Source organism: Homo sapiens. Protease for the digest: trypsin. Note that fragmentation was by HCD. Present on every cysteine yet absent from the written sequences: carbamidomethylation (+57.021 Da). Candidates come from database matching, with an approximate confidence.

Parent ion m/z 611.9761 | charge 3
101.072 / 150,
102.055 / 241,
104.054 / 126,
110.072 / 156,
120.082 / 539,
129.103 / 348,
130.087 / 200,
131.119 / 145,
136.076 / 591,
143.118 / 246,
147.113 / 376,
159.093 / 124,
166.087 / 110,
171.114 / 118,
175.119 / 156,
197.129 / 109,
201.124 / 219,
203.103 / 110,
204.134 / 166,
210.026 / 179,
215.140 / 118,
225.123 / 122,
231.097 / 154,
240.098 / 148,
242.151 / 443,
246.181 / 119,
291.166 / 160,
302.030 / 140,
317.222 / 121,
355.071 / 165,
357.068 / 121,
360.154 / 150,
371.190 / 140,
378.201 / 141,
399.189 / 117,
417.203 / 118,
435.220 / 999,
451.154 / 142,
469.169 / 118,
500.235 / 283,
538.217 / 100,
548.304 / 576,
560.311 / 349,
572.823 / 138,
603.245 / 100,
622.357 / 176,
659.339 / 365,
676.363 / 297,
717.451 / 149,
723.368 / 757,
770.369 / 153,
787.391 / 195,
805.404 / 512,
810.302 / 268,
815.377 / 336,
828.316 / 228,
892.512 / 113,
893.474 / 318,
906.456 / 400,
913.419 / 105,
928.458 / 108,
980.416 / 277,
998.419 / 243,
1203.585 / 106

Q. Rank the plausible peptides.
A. LQEEISDLTEQLGSSGK [99%]

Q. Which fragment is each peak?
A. 435.220 -> y5; 548.304 -> y6; 805.404 -> y8; 242.151 -> b2; 906.456 -> y9; 147.113 -> y1; 659.339 -> y7-NH3; 129.103 -> y1-H2O; 815.377 -> b7; 676.363 -> y7; 500.235 -> b4; 143.118 -> internal LG-CO; 102.055 -> immonium E; 201.124 -> internal IS; 130.087 -> y1-NH3; 787.391 -> y8-H2O; 204.134 -> y2; 291.166 -> y3; 231.097 -> internal TE; 101.072 -> immonium Q; 378.201 -> y4; 371.190 -> b3; 225.123 -> b2-NH3; 215.140 -> internal LT; 171.114 -> internal LG; 203.103 -> internal TE-CO; 197.129 -> internal LT-H2O; 928.458 -> b8; 1203.585 -> y12-H2O

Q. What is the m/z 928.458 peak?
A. The peak at m/z 928.458 belongs to b8, i.e. the first 8 residues (LQEEISDL), charge 1+.